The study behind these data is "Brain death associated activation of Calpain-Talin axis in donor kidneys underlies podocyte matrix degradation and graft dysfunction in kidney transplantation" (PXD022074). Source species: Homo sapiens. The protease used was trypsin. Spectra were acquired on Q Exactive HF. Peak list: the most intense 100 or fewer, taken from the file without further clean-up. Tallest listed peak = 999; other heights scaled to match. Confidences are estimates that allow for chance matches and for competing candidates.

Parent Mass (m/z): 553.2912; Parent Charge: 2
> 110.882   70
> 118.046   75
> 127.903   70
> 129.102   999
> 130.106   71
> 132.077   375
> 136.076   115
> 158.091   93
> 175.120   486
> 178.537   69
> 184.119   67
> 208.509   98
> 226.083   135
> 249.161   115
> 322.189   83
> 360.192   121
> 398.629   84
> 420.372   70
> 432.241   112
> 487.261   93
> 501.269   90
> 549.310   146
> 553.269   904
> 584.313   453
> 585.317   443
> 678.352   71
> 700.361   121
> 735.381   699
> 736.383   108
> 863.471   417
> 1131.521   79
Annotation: {"735.381": "y6", "175.120": "y1", "863.471": "y7", "549.310": "y4", "226.083": "b2-NH3", "432.241": "y7²⁺", "736.383": "y6+i", "487.261": "y8-H2O²⁺", "158.091": "y1-NH3", "322.189": "y2", "678.352": "y5"}
Possible peptides: {"NQKGEQVFR": "99%"}
Intensity explained: 35%
Species: Homo sapiens
Order taken from the database: N1-Q2, Q6-V7